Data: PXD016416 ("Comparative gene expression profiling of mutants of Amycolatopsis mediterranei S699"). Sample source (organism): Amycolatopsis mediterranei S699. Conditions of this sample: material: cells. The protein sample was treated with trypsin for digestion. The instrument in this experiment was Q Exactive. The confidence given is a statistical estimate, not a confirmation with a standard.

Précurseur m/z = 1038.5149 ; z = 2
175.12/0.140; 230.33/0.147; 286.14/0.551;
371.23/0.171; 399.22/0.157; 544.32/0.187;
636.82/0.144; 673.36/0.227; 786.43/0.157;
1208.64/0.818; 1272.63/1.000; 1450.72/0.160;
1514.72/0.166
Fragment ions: y1 = 175.12 | b3 = 286.14 | a4 = 371.23 | b4 = 399.22 | y4 = 544.32 | y10++ = 636.82 | y5 = 673.36 | y6 = 786.43 | y10-CH4SO = 1208.64 | y10 = 1272.63 | y12 = 1514.72
Candidate peptides:
1. VADLYNQPM[Oxidation]NQIEQQLR | 0.99
Modified residues: oxidation on M9
Molecular formula: C88H142N26O30S
Calculated monoisotopic mass: 2075.0106 Da
Precursor mass error: +2.2 ppm
Backbone bonds with an ion: 8 of 16
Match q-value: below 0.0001
Measured neutral mass: 2075.015 Da
Residues whose order the peaks leave open: V1-D3, N6-Q7, P8-Q11, Q14-L16